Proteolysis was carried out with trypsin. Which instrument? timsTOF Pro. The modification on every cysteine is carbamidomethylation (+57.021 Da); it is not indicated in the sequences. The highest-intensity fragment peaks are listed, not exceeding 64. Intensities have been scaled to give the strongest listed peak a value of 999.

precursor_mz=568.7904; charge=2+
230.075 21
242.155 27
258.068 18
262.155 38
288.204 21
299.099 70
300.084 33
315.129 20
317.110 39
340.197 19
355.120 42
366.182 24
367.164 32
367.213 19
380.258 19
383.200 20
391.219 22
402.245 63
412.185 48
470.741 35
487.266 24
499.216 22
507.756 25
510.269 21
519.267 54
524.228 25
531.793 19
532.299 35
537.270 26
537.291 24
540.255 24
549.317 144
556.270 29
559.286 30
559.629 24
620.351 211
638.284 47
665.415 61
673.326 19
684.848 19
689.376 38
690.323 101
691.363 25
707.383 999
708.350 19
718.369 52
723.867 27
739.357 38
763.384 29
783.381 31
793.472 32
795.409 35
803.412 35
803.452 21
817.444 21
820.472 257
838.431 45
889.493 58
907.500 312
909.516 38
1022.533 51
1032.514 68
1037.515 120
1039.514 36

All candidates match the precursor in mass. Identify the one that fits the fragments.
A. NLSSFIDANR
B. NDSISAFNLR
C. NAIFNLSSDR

B.

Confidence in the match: 0.99
What each peak is:
288.204	y2 +LR
402.245	y3 +N
549.317	y4 +F
620.351	y5 +A
707.383	y6 +S
820.472	y7 +I
907.500	y8 +S
1022.533	y9 +D
230.075	b2 +ND
317.110	b3 +S
689.376	y6-H2O
803.452	y7-NH3
889.493	y8-H2O
299.099	b3-H2O
300.084	b3-NH3
412.185	b4-H2O
499.216	b5-H2O